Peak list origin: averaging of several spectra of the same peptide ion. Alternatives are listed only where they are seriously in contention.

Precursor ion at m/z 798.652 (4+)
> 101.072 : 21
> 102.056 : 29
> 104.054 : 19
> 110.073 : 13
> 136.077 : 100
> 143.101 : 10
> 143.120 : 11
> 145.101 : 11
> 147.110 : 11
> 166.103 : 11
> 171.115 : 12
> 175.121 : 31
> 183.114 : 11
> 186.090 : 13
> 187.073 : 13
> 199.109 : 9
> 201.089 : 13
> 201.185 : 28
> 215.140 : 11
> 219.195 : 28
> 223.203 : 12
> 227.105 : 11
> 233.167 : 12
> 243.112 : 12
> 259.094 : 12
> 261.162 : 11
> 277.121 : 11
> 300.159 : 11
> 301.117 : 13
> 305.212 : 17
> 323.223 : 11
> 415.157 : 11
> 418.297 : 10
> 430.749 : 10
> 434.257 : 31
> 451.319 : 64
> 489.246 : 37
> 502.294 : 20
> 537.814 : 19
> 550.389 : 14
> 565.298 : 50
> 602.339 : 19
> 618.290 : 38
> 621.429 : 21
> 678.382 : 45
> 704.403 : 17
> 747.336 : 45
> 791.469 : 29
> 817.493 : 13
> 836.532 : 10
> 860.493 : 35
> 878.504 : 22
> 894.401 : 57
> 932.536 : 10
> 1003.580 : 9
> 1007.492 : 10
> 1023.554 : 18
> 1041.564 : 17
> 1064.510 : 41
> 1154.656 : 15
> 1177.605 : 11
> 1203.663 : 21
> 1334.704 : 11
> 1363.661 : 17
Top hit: (+304.21)-EMILSYLNQGDFIGELGLFEEGQER
Match confidence: near certain
Lower-ranked matches: none
PTMs: an iTRAQ 8-plex tag on the N-terminus
Explained intensity: 66%
Bonds covered: 16 of 24
Organism: Escherichia coli
Fragment ions:
175.12: y1
489.25: y4
618.29: y5
747.34: y6
894.40: y7
1007.49: y8
1064.51: y9
1177.61: y10
1363.66: y12
434.26: b1
565.30: b2
678.38: b3
791.47: b4
878.50: b5
1041.56: b6
1154.66: b7
860.49: b5-18
1023.55: b6-18
143.12: internal-IG-28
171.12: internal-IG
186.09: internal-QG
187.07: internal-GE
233.17: internal-FI-28
243.11: internal-NQ
259.09: internal-EE
261.16: internal-FI
277.12: internal-FE
300.16: internal-IGE
301.12: internal-QGD
415.16: internal-NQGD
101.07: imm. Q
102.06: imm. E
104.05: imm. M
136.08: imm. Y
305.21: tag ion

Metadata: The sample analysed here came from Escherichia coli. The fragmentation method was HCD.